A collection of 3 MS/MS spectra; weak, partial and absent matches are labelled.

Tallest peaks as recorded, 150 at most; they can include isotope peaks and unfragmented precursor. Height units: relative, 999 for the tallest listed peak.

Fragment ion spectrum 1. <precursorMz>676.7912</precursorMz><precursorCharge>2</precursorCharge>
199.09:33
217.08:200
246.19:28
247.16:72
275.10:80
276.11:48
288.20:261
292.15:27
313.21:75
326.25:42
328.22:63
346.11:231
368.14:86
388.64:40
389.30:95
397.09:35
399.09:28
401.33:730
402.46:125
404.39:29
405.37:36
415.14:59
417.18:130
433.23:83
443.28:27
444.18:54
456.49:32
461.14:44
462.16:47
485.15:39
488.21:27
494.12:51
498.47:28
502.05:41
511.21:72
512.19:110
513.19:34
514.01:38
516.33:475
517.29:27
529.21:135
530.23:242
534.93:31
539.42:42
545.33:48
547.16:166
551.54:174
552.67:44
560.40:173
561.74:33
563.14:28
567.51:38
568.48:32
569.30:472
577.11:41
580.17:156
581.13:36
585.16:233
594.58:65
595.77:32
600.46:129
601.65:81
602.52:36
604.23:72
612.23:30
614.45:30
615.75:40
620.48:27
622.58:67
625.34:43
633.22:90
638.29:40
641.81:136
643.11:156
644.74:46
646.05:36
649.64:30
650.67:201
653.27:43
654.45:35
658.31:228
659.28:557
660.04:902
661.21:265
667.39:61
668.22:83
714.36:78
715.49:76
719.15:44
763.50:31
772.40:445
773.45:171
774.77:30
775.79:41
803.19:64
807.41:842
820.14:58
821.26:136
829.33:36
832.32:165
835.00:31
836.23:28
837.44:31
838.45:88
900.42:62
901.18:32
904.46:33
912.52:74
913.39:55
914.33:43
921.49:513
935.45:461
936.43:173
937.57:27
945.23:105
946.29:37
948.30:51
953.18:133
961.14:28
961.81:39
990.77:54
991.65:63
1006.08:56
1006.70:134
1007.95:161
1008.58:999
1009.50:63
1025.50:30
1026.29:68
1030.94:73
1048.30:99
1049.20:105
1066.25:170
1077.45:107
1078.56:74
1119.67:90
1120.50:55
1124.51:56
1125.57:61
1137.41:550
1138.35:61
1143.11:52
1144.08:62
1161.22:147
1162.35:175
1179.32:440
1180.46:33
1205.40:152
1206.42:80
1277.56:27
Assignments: no assignments
ID: not identified

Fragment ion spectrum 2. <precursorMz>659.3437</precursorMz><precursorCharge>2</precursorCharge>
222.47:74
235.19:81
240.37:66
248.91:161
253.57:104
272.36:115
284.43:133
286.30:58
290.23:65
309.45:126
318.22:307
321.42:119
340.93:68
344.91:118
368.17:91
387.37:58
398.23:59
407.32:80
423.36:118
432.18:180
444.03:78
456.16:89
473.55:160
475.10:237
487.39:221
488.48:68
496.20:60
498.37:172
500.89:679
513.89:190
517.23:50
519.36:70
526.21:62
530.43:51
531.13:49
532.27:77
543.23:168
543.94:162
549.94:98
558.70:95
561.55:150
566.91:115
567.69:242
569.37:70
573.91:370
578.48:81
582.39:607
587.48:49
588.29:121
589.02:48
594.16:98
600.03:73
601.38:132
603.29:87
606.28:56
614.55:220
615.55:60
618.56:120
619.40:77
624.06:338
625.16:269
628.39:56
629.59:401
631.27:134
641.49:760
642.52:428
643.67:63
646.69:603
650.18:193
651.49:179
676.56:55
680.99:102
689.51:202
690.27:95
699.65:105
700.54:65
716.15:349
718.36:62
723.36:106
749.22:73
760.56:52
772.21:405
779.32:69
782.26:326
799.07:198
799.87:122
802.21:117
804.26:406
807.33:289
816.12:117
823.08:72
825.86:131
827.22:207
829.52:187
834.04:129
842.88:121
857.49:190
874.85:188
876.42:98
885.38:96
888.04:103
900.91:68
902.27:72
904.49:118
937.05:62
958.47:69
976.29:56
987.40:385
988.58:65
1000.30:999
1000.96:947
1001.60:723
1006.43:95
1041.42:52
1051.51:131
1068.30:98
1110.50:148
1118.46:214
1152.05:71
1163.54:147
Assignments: 1000.30 y(10); 500.89 y(10)^2; 582.39 y(11)^2; 804.26 y(8); 987.40 b(10); 318.22 b(3); 689.51 y(7); 432.18 y(4); 1163.54 y(11); 519.36 y(5); 290.23 a(3); 988.58 b(10) M+1; 496.20 b(5)-18
ID: GPYPVDAVSTVGR
Assignment confidence: very likely
Modified residues: none; Calculated mass: 1316.6725 Da; Precursor error: +0.3 ppm; Cleavages seen: 7 of 12

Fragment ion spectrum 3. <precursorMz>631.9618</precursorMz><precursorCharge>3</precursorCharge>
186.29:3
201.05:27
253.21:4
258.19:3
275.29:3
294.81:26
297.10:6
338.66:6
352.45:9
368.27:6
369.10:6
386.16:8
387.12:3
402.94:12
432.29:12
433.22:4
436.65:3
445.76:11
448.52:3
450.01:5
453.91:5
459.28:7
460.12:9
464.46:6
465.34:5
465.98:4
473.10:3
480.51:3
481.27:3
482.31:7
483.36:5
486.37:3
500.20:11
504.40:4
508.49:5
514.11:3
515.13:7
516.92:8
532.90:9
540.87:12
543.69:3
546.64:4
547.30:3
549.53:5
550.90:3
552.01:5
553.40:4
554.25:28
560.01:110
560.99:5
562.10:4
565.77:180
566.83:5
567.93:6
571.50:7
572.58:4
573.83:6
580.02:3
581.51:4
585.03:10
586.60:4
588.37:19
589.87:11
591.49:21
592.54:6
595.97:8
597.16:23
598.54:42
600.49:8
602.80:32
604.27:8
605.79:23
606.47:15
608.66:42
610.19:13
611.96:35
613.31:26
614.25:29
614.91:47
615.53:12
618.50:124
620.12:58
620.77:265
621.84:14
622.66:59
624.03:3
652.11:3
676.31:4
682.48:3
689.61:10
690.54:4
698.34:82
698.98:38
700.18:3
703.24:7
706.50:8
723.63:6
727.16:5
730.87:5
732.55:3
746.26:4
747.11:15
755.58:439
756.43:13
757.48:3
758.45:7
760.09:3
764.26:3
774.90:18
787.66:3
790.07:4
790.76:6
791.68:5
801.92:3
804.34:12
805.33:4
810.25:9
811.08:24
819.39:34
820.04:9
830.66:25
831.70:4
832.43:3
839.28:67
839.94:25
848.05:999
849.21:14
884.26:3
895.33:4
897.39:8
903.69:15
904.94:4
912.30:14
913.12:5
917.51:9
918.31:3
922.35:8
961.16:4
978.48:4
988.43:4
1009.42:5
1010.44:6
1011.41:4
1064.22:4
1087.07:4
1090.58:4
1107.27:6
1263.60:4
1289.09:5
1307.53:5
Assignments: 848.05 y(15)^2; 755.58 y(13)^2; 565.77 y(15)^3; 618.50 y(11)^2; 560.01 y(15)-18^3 or y(15)-17^3; 698.34 y(12)^2 or b(7)-18; 819.39 y(14)^2; 294.81 y(5)^2
ID: AQGQNC(cam)GNFLTDRPSTK
Assignment confidence: very likely
Modified residues: carbamidomethylation on C6; Calculated mass: 1892.8799 Da; Precursor error: -8.6 ppm; Cleavages seen: 5 of 16

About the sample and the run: The material is from Oryza sativa. The proteins had been digested by trypsin. Analysis was carried out on LTQ Orbitrap. Fragment m/z values are accurate only to about 0.5.